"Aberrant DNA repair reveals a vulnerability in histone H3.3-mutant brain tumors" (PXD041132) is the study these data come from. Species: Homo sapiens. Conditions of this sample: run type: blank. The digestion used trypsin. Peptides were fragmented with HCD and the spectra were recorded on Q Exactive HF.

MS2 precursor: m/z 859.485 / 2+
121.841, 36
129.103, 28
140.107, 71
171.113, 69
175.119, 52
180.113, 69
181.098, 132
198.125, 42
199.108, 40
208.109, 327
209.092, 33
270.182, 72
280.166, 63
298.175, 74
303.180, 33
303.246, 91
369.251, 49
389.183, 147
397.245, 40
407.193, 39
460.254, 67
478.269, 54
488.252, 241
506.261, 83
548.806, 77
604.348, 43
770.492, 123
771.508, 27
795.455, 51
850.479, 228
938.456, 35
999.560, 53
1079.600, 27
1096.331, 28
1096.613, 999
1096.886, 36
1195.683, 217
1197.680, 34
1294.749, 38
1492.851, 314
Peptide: QPPTVVPGGDLAK[Propionyl]VQR
Chance of being right: 0.90
Molecular formula: C76H128N22O23 | Cleavages seen: 9 of 15
Peak labels: 171.113 (internal-PT-CO); 175.119 (y1); 181.098 (internal-PT-H2O); 198.125 (a2); 199.108 (internal-PT); 208.109 (b2-H2O); 209.092 (b2-NH3); 280.166 (internal-PTV-H2O); 298.175 (internal-PTV); 303.180 (y2); 369.251 (internal-LAK[Propionyl]); 397.245 (internal-PTVV); 407.193 (b4-NH3); 506.261 (b5-NH3); 548.806 (y10^2); 604.348 (b6-H2O); 770.492 (y6); 795.455 (y15^2); 850.479 (precursor-H2O^2); 999.560 (y9); 1096.613 (y10); 1195.683 (y11); 1294.749 (y12); 1492.851 (y14)